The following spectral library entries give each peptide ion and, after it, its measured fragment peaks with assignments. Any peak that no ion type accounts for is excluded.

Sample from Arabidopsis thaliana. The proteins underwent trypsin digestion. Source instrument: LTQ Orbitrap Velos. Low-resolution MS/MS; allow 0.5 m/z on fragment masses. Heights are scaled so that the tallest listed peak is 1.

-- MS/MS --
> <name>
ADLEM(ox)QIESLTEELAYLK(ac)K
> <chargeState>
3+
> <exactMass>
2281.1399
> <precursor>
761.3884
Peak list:
593.38; 1.00 <y(4)>
664.43; 0.65 <y(5)>
845.58; 0.63 <b(15)++>
1068.81; 0.34 <b(18)++>
809.83; 0.28 <b(14)++>
946.42; 0.27 <b(8)>
927.64; 0.25 <y(15)++>
836.54; 0.24 <b(15)-H2O++>
817.38; 0.23 <b(7)>
733.60; 0.23 <y(12)++>
594.37; 0.23 <y(4) M+1>
1146.58; 0.23 <b(10)>
983.61; 0.21 <b(17)++>
906.56; 0.19 <y(7)>
680.01; 0.18 <b(12)-H2O++>
665.42; 0.14 <y(5) M+1>
1035.65; 0.13 <y(8)>
1136.71; 0.13 <y(9)>
1033.48; 0.11 <b(9)>
947.43; 0.11 <b(8) M+1>
991.82; 0.09 <y(16)++>
615.52; 0.08 <b(11)-H2O++>
624.58; 0.08 <b(11)++>
317.27; 0.08 <y(2)>
430.34; 0.08 <y(3)>
1147.71; 0.07 <b(10) M+1>
1247.65; 0.06 <b(11)>
299.13; 0.06 <y(2)-H2O>
Confidence: good